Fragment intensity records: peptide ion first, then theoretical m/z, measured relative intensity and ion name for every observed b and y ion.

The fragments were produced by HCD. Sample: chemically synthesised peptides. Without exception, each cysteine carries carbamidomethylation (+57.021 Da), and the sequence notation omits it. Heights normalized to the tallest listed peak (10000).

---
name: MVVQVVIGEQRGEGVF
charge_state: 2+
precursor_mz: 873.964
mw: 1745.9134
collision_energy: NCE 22
x: [166.09, 231.12, 265.15, 322.18, 330.18, 458.24, 508.24, 546.28, 557.31, 595.81, 620.35, 645.35, 648.86, 656.38, 664.34, 709.38, 713.38, 741.89, 758.91, 769.46, 791.42, 792.40, 826.49, 921.44, 955.53, 978.46, 1083.59, 1091.55, 1190.62, 1239.69, 1289.68, 1296.71, 1417.74, 1425.75, 1482.77, 1516.81, 1581.84]
int: [517, 3145, 289, 203, 1769, 3230, 227, 75, 5522, 53, 166, 79, 103, 4014, 883, 494, 604, 1962, 485, 2006, 837, 1262, 450, 1512, 371, 10000, 96, 6362, 6680, 683, 2786, 156, 1202, 751, 493, 631, 63]
label: ["y1", "b2", "y2", "y3", "b3", "b4", "y5", "y10(2+)", "b5", "y11(2+)", "b11(2+)", "y12(2+)", "b12(2+)", "b6", "y6", "y13(2+)", "b13(2+)", "b14(2+)", "y14(2+)", "b7", "b15(2+)", "y7", "b8", "y8", "b9", "y9", "b10", "y10", "y11", "b11", "y12", "b12", "y13", "b13", "b14", "y14", "b15"]

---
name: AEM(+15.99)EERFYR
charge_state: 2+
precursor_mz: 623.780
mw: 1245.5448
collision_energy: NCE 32
x: [175.12, 201.09, 321.18, 338.18, 348.12, 385.70, 450.22, 477.16, 485.25, 523.74, 588.26, 641.35, 762.31, 770.39, 909.38, 1072.44]
int: [10000, 6416, 4985, 1674, 659, 9473, 2101, 264, 3745, 3364, 322, 1142, 320, 438, 782, 931]
label: ["y1", "b2", "y4(2+)", "y2", "b3", "y5(2+)", "y6(2+)", "b4", "y3", "y7(2+)", "y8(2+)", "y4", "b6", "y5", "b7", "b8"]

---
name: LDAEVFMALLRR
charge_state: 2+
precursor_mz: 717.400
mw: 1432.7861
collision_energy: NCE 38
x: [175.12, 229.12, 300.16, 331.22, 380.24, 429.20, 444.30, 453.77, 503.30, 528.27, 557.39, 567.83, 603.34, 628.43, 660.86, 675.33, 759.47, 877.41, 906.53, 990.50, 1005.60, 1134.65, 1205.68, 1259.68, 1320.71]
int: [4448, 4409, 3748, 262, 333, 2384, 241, 900, 2803, 548, 410, 533, 10000, 793, 999, 102, 1100, 112, 2004, 89, 641, 262, 122, 378, 213]
label: ["y1", "b2", "b3", "y2", "y6(2+)", "b4", "y3", "y7(2+)", "y8(2+)", "b5", "y4", "y9(2+)", "y10(2+)", "y5", "y11(2+)", "b6", "y6", "b8", "y7", "b9", "y8", "y9", "y10", "b11", "y11"]

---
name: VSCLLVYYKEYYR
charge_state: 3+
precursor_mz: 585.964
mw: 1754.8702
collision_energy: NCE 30
x: [175.12, 187.11, 338.18, 347.14, 379.70, 460.22, 461.23, 501.25, 542.76, 573.31, 592.29, 630.29, 648.83, 705.38, 758.38, 785.39, 828.91, 921.45, 1084.51, 1183.58, 1296.66]
int: [985, 2605, 242, 555, 225, 275, 674, 1050, 2354, 917, 2379, 2299, 4861, 3875, 2424, 6704, 10000, 3191, 7085, 3374, 2019]
label: ["y1", "b2", "y2", "b3", "y5(2+)", "b4", "y6(2+)", "y3", "y7(2+)", "b5", "y8(2+)", "y4", "y9(2+)", "y10(2+)", "y5", "y11(2+)", "y12(2+)", "y6", "y7", "y8", "y9"]

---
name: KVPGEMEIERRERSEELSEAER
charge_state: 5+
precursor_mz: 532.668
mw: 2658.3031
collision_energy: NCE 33
x: [175.12, 228.17, 304.16, 375.20, 504.24, 549.61, 585.30, 591.27, 603.29, 630.32, 673.33, 704.36, 717.01, 760.03, 779.04, 811.39]
int: [4911, 1411, 1475, 3062, 1449, 2883, 571, 2125, 569, 1138, 1179, 945, 2195, 2337, 10000, 2139]
label: ["y1", "b2", "y2", "y3", "y4", "y13(3+)", "b10(2+)", "y5", "y10(2+)", "y15(3+)", "y16(3+)", "y6", "y17(3+)", "y18(3+)", "y19(3+)", "y20(3+)"]

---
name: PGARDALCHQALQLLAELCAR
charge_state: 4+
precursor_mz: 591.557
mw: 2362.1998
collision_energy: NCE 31
x: [155.08, 175.12, 246.16, 260.14, 360.18, 369.51, 393.19, 406.19, 416.72, 430.88, 473.57, 489.73, 497.25, 511.26, 519.27, 553.76, 568.28, 589.28, 645.82, 648.31, 681.37, 709.85, 719.35, 766.39, 822.94, 832.43, 841.40, 858.45, 922.98, 945.52, 978.46]
int: [70, 385, 430, 181, 289, 120, 597, 1595, 72, 186, 1628, 151, 91, 235, 2517, 1233, 72, 2278, 3538, 3247, 132, 10000, 7358, 5996, 908, 1318, 137, 302, 392, 430, 326]
label: ["b2", "y1", "y2", "y4(2+)", "y6(2+)", "b10(3+)", "b11(3+)", "y3", "y7(2+)", "b12(3+)", "b13(3+)", "b9(2+)", "b5", "b14(3+)", "y4", "b10(2+)", "b6", "b11(2+)", "b12(2+)", "y5", "b7", "b13(2+)", "y6", "b14(2+)", "b15(2+)", "y7", "b8", "b16(2+)", "b17(2+)", "y8", "b9"]

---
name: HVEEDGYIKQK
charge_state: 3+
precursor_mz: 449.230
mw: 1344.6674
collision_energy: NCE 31
x: [147.11, 237.13, 258.68, 275.17, 340.21, 366.18, 368.72, 403.27, 495.22, 516.35, 536.26, 555.28, 604.81, 610.25, 667.27, 830.33]
int: [5850, 6646, 3489, 4150, 1382, 2278, 6538, 6191, 6201, 8257, 1732, 4004, 3372, 2964, 10000, 4082]
label: ["y1", "b2", "y4(2+)", "y2", "y5(2+)", "b3", "y6(2+)", "y3", "b4", "y4", "b9(2+)", "y9(2+)", "y10(2+)", "b5", "b6", "b7"]

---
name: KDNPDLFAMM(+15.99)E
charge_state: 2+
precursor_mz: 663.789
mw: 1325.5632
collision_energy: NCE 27
x: [148.06, 244.13, 295.10, 342.17, 358.17, 415.71, 426.14, 451.22, 455.22, 497.17, 516.74, 570.25, 590.26, 644.24, 683.34, 757.33, 830.40, 901.44, 969.41, 1032.48, 1179.52]
int: [1346, 284, 10000, 37, 1094, 318, 3276, 1406, 97, 1902, 634, 757, 742, 1210, 1832, 155, 2744, 3845, 347, 3958, 371]
label: ["y1", "b2", "y2", "b6(2+)", "b3", "b7(2+)", "y3", "b8(2+)", "b4", "y4", "b9(2+)", "b5", "b10(2+)", "y5", "b6", "y6", "b7", "b8", "y8", "b9", "b10"]

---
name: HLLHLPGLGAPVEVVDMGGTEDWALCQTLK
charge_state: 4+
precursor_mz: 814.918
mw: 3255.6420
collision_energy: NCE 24
x: [147.11, 260.20, 361.24, 469.78, 478.61, 489.30, 505.30, 511.64, 603.36, 649.33, 667.88, 717.42, 762.42, 766.95, 808.74, 824.46, 833.45, 889.98, 918.50, 947.01, 1009.59, 1019.53, 1119.56, 1134.56, 1263.60, 1304.67]
int: [1862, 1471, 1237, 1043, 1006, 1052, 4509, 887, 1124, 9136, 10000, 9849, 6567, 1592, 1732, 9917, 5791, 3459, 3462, 3069, 4292, 4541, 5801, 3752, 1710, 1829]
label: ["y1", "y2", "y3", "b9(2+)", "b14(3+)", "y4", "b10(2+)", "b15(3+)", "b12(2+)", "y5", "b13(2+)", "b14(2+)", "y6", "b15(2+)", "b23(3+)", "b16(2+)", "y7", "b17(2+)", "b18(2+)", "b19(2+)", "b10", "y8", "b22(2+)", "y9", "y10", "b25(2+)"]

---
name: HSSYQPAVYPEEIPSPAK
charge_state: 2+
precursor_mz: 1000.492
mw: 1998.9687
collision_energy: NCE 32
x: [147.11, 218.15, 225.10, 312.13, 315.20, 402.23, 475.19, 499.29, 603.25, 612.37, 700.30, 741.41, 771.34, 870.41, 967.51, 1033.47, 1130.57, 1229.64, 1300.68, 1388.61, 1397.73, 1501.70, 1525.79, 1685.78, 1688.85, 1775.89, 1862.92]
int: [807, 318, 5522, 661, 5522, 1273, 1697, 9751, 6445, 1920, 400, 717, 1394, 2979, 5654, 3723, 3557, 839, 931, 1698, 10000, 2190, 388, 316, 654, 1058, 399]
label: ["y1", "y2", "b2", "b3", "y3", "y4", "b4", "y5", "b5", "y6", "b6", "y7", "b7", "b8", "y9", "b9", "y10", "y11", "y12", "b12", "y13", "b13", "y14", "b15", "y15", "y16", "y17"]